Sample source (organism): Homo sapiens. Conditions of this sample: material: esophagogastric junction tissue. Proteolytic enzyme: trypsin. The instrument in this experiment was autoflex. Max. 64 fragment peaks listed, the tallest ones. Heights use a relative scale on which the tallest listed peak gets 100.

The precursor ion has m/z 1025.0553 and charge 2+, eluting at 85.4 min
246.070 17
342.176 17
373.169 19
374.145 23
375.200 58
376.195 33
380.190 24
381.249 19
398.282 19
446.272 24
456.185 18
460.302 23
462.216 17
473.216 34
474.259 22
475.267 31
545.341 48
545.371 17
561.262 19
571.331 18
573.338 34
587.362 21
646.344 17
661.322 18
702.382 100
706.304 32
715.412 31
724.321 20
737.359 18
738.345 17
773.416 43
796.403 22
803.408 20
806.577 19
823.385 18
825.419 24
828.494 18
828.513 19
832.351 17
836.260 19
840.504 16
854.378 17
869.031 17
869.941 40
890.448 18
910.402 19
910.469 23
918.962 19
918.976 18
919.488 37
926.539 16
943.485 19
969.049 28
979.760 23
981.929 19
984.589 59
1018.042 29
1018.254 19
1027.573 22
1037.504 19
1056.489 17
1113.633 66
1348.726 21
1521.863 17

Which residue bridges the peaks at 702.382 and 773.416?
The separation is 71.034, consistent with alanine (A) at residue mass 71.037.

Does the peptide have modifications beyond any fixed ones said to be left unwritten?
No reportable modification.

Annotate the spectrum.
b7	702.38
y10	1113.63
y9	984.59
y3	375.20
a6	545.34
b8	773.42
b6	573.34
y6	715.41
y17-NH3 2+	910.47
y4	474.26
y5	587.36
y14-H2O 2+	803.41
y7	828.49
y17 2+	918.98

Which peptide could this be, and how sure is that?
LVVGGFEAYEGVLQLVEAR - firm

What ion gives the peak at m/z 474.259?
Peak at m/z 474.259, assigned y4: the last 4 residues (VEAR), charge 1+.

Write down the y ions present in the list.
y3, y4, y5, y6, y7, y9, y10 and y17.